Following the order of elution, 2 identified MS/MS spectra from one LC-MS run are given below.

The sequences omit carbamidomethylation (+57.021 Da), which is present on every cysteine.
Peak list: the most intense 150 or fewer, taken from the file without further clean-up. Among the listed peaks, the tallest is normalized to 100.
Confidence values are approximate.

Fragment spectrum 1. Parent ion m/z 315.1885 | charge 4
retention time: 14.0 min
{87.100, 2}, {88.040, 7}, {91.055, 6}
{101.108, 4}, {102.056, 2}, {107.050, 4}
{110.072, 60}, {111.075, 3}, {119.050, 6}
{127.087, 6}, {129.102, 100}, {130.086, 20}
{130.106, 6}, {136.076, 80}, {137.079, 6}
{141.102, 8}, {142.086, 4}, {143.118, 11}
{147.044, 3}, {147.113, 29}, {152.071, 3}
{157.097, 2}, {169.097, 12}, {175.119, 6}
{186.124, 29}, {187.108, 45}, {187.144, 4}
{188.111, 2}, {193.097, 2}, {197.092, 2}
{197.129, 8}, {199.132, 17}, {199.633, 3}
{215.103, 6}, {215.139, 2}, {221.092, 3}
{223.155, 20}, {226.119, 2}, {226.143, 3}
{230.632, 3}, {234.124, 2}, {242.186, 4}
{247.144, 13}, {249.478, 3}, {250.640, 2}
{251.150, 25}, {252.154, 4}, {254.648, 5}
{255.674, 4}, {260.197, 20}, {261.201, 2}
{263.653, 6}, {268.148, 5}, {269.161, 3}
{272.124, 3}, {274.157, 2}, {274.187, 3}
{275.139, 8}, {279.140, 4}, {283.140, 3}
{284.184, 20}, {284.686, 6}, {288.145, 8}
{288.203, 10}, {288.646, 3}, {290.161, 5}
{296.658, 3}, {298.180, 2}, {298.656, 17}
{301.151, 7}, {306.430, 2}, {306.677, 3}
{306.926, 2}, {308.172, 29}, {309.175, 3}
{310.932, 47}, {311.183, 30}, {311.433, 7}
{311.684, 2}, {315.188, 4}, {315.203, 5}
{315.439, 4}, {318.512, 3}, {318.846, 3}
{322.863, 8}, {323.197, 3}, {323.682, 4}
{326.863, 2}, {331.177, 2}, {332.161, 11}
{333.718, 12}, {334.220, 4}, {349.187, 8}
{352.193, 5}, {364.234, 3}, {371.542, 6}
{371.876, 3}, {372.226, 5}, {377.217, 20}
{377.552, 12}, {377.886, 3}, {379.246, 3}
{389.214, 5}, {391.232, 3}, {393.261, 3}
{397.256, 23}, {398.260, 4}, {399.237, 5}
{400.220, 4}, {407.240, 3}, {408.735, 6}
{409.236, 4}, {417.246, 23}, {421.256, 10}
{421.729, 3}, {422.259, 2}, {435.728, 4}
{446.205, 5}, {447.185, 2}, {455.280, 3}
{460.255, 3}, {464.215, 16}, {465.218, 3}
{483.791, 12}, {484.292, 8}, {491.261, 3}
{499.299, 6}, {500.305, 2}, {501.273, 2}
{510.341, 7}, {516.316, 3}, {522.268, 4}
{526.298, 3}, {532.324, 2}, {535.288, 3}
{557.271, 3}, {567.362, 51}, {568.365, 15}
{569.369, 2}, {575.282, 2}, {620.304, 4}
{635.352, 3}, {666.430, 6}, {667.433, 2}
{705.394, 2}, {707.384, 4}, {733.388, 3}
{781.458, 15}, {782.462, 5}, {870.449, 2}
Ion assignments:
* 147.113 = y1
* 260.197 = y2
* 397.256 = y3
* 199.132 = y3++
* 510.341 = y4
* 255.674 = y4++
* 567.362 = y5
* 284.184 = y5++
* 666.430 = y6
* 333.718 = y6++
* 781.458 = y7
* 391.232 = y7++
* 455.280 = y8++
* 483.791 = y9++
* 322.863 = y9+++
* 377.217 = y10+++
* 349.187 = b3
* 296.658 = b5++
* 129.102 = y1-H2O
* 130.086 = y1-NH3
* 242.186 = y2-H2O
* 379.246 = y3-H2O
* 274.157 = b2-H2O
* 275.139 = b2-NH3
* 331.177 = b3-H2O
* 332.161 = b3-NH3
* 460.255 = b4-NH3
* 230.632 = b4-NH3++
* 575.282 = b5-NH3
* 288.145 = b5-NH3++
* 491.261 = b9-NH3++
* 101.108 = a1
* 310.932 = parent-NH3++++
* 315.188 = parent++++
* 157.097 = internal VG
* 186.124 = internal GK
* 187.108 = internal DV-CO
* 193.097 = internal YG-CO
* 215.103 = internal DV
* 221.092 = internal YG
* 223.155 = internal LH-CO
* 251.150 = internal LH
* 272.124 = internal DVG
* 301.151 = internal GKD
* 308.172 = internal GLH
* 364.234 = internal LHI
* 400.220 = internal GKDV
* 407.240 = internal VGLH
* 421.256 = internal GLHI
* 464.215 = internal YGKD
* 88.040 = D immonium
* 110.072 = H immonium
* 136.076 = Y immonium
* 111.075 = H immonium isotope
* 130.106 = y1-H2O isotope
* 137.079 = Y immonium isotope
* 188.111 = internal DV-CO isotope
* 199.633 = y3++ isotope
* 252.154 = internal LH isotope
* 261.201 = y2 isotope
* 284.686 = y5++ isotope
* 288.646 = b5-NH3++ isotope
* 309.175 = internal GLH isotope
* 311.183 = parent-NH3++++ isotope
* 311.433 = parent-NH3++++ 2nd isotope
* 311.684 = parent-NH3++++ 3rd isotope
* 315.439 = parent++++ isotope
* 323.197 = y9+++ isotope
* 334.220 = y6++ isotope
* 377.552 = y10+++ isotope
* 377.886 = y10+++ 2nd isotope
* 398.260 = y3 isotope
* 422.259 = internal GLHI isotope
* 465.218 = internal YGKD isotope
* 484.292 = y9++ isotope
* 568.365 = y5 isotope
* 569.369 = y5 2nd isotope
* 667.433 = y6 isotope
* 782.462 = y7 isotope
Best candidate: KYGKDVGLHIK
Assignment confidence: high
Mass error: +0.6 ppm
From protein: Serine/threonine-protein kinase PRP4 homolog (PRP4K, Q13523)
Organism: Homo sapiens
Residues whose order the peaks leave open: none

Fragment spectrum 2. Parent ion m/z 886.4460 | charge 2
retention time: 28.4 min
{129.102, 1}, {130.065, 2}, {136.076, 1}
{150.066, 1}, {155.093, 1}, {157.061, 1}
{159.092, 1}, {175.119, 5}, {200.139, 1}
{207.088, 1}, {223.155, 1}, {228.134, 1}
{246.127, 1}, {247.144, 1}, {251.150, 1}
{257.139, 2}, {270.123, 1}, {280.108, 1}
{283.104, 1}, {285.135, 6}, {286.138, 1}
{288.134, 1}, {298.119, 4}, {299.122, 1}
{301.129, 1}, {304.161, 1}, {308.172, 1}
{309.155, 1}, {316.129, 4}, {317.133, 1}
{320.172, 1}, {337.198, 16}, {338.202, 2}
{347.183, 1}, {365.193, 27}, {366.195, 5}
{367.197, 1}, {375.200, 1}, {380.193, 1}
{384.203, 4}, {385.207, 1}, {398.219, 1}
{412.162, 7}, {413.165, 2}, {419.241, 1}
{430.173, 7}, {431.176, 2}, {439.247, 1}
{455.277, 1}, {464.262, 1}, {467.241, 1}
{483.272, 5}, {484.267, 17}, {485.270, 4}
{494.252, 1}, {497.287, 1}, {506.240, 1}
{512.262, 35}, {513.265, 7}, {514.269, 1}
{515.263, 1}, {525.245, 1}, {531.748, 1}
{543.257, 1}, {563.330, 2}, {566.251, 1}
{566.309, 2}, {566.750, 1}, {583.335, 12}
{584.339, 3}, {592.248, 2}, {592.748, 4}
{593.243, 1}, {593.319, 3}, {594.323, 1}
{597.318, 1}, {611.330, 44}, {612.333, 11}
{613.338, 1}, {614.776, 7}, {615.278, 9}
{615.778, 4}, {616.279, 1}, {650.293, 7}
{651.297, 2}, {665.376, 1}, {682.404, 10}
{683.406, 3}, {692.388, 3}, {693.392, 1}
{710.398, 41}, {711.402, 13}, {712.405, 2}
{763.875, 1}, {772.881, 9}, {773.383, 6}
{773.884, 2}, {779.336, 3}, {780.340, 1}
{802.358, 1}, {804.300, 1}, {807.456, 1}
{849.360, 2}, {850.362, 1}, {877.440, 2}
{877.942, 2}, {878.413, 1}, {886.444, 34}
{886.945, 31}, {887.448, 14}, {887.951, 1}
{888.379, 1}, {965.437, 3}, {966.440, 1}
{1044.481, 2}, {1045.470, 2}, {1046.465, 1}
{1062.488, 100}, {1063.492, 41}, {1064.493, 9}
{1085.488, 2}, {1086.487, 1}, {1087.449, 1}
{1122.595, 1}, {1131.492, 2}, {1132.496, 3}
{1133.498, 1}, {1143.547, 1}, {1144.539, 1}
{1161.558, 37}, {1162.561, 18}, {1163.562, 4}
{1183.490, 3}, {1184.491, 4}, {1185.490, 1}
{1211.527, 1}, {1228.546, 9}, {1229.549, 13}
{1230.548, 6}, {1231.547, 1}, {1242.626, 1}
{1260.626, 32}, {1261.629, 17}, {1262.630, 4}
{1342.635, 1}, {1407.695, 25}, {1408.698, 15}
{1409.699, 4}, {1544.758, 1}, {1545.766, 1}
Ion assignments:
* 175.119 = y1
* 304.161 = y2
* 375.200 = y3
* 506.240 = y4
* 650.293 = y6
* 779.336 = y7
* 965.437 = y9
* 1062.488 = y10
* 531.748 = y10++
* 1161.558 = y11
* 1260.626 = y12
* 1407.695 = y13
* 1544.758 = y14
* 772.881 = y14++
* 228.134 = b3
* 365.193 = b4
* 512.262 = b5
* 611.330 = b6
* 710.398 = b7
* 807.456 = b8
* 1122.595 = b11
* 1044.481 = y10-H2O
* 1045.470 = y10-NH3
* 1143.547 = y11-H2O
* 1242.626 = y12-H2O
* 763.875 = y14-H2O++
* 347.183 = b4-H2O
* 494.252 = b5-H2O
* 593.319 = b6-H2O
* 692.388 = b7-H2O
* 200.139 = a3
* 337.198 = a4
* 484.267 = a5
* 583.335 = a6
* 682.404 = a7
* 877.440 = parent-H2O++
* 886.444 = parent++
* 223.155 = internal LH-CO
* 247.144 = internal FV
* 251.150 = internal LH
* 257.139 = internal HF-CO
* 285.135 = internal HF
* 286.138 = internal VEG
* 308.172 = internal GLH
* 384.203 = internal HFV
* 398.219 = internal LHF
* 483.272 = internal HFVV
* 497.287 = internal LHFV
* 338.202 = a4 isotope
* 366.195 = b4 isotope
* 367.197 = b4 2nd isotope
* 385.207 = internal HFV isotope
* 485.270 = a5 isotope
* 513.265 = b5 isotope
* 514.269 = b5 2nd isotope
* 584.339 = a6 isotope
* 594.323 = b6-H2O isotope
* 612.333 = b6 isotope
* 613.338 = b6 2nd isotope
* 651.297 = y6 isotope
* 683.406 = a7 isotope
* 693.392 = b7-H2O isotope
* 711.402 = b7 isotope
* 712.405 = b7 2nd isotope
* 773.383 = y14++ isotope
* 773.884 = y14++ 2nd isotope
* 780.340 = y7 isotope
* 877.942 = parent-H2O++ isotope
* 886.945 = parent++ isotope
* 887.448 = parent++ 2nd isotope
* 887.951 = parent++ 3rd isotope
* 966.440 = y9 isotope
* 1046.465 = y10-NH3 isotope
* 1063.492 = y10 isotope
* 1064.493 = y10 2nd isotope
* 1162.561 = y11 isotope
* 1163.562 = y11 2nd isotope
* 1261.629 = y12 isotope
* 1262.630 = y12 2nd isotope
* 1408.698 = y13 isotope
* 1409.699 = y13 2nd isotope
* 1545.766 = y14 isotope
Best candidate: GGLHFVVPSVEGSMAER
Assignment confidence: high
Mass error: +2.9 ppm
From protein: Transcription initiation factor TFIID subunit 2 (TAF2, Q6P1X5)
Organism: Homo sapiens
Residues whose order the peaks leave open: G1-L3, S9-V10, G12-S13

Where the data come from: Sample: Homo sapiens. Experimental condition: strain: HEK293T; material: cells; treatment: MAGED2 R446C bait; genotype: MAGED2 R446C. The sample was digested using trypsin. Fragmentation mode: HCD.